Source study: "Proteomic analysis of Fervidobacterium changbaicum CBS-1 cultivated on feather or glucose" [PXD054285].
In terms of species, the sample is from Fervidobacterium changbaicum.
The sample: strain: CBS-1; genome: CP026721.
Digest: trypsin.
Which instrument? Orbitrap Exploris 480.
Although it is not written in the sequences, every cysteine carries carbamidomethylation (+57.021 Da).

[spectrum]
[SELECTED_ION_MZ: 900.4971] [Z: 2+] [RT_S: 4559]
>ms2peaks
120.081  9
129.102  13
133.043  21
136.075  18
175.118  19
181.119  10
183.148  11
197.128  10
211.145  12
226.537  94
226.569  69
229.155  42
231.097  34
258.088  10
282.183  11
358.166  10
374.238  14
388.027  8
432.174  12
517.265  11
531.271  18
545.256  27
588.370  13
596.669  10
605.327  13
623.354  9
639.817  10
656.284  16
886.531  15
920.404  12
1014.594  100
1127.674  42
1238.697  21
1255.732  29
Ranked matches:
* TESNIQIGAINATIGAVK - fairly high
Elemental formula: C77H134N22O27; Precursor mass error: +0.4 ppm; Intensity explained: 49%; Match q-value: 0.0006; Species: Fervidobacterium changbaicum; Observed mass: 1798.980 Da; Cleavage: one end was not made by the enzyme
Fragment matches:
y4	374.238
y6	588.370
y9	886.531
y11	1014.594
y12	1127.674
y13	1255.732
b2	231.097
b4	432.174
b5	545.256
y1-H2O	129.102
y2-NH3	229.155
y13-NH3	1238.697
b6-NH3	656.284